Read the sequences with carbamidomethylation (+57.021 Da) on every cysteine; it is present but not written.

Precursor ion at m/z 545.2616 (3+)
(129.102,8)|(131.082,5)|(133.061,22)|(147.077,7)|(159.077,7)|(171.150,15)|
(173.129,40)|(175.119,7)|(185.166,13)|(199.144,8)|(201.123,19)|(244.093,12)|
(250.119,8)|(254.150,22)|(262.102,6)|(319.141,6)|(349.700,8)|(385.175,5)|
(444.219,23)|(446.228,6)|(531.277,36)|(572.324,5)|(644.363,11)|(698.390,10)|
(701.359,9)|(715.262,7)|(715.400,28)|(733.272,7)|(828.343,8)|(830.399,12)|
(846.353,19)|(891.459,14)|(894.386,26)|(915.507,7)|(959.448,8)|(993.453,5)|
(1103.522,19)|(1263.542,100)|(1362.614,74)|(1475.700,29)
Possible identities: {"GTIVCCLEEKPGDR": "99%"}
PTMs: only the fixed ones; Monoisotopic mass: 1632.7600 Da; Error: +1.8 ppm; Share of listed intensity explained: 45%; Protein match: Large ribosomal subunit protein uL2 (RPL8, P62917); Location: 110-123; Protein's organism: Homo sapiens; Stretches of unproven order: G1-T2, C6-L7, E9-K10, P11-D13
Matched peaks:
- a2, 131.082
- b2, 159.077
- y1, 175.119
- b3-18, 254.150
- y4, 444.219
- y6, 701.359
- y7, 830.399
- y9, 1103.522
- y10, 1263.542
- y11, 1362.614
- y12, 1475.700

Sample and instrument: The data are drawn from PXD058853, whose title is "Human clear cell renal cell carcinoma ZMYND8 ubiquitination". Taxonomy: Homo sapiens. The sample: strain: HEK293T; material: cell lysate immunoprecipitate; genotype: overexpression of tagged ZMYND8, ubiquitin and SPOP. Digestion protease: trypsin. Acquired on LTQ Orbitrap Elite. Peaks come from MaxQuant's processed lists, in which most multiply charged fragments are given as 1+.